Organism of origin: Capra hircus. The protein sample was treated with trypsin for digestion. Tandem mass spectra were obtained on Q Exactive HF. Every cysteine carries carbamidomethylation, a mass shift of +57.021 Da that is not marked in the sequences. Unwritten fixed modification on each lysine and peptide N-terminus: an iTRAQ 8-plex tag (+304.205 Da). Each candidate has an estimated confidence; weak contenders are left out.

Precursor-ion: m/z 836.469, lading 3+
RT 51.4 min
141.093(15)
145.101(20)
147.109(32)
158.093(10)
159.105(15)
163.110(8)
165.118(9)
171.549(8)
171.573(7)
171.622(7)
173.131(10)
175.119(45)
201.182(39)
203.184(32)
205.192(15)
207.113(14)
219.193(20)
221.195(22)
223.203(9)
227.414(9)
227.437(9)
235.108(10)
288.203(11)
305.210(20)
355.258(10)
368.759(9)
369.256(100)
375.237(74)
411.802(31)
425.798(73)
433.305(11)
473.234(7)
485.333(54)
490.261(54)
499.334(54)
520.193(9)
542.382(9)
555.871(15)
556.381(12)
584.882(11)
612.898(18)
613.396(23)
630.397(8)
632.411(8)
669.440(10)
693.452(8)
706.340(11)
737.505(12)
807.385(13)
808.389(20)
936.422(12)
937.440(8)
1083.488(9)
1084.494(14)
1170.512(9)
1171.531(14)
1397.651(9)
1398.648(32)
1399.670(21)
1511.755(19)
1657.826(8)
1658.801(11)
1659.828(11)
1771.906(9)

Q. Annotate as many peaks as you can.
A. b1^2 369.256, y3 375.237, b2^2 425.798, b3^2 499.334, y4 490.261, y1 175.119, b6^2 13C 613.396, whole tag 305.210, b6^2 612.898, b4^2 555.871, internal-SF-CO 207.113, y7 807.385, b1 737.505, y8 936.422, y2 288.203, y6 706.340, b7^2 669.440, internal-SF 235.108, y1-NH3 158.093, y13 1397.651, y9 1083.488, y10 1170.512, y15 1657.826, y4-NH3 473.234

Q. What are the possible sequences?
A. KLFIGGLSFETTDDSLR
ID confidence: 99%
Also possible: none

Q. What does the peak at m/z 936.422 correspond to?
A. The peak at m/z 936.422 is the ion y8, which here means the last 8 residues (ETTDDSLR), charge 1+.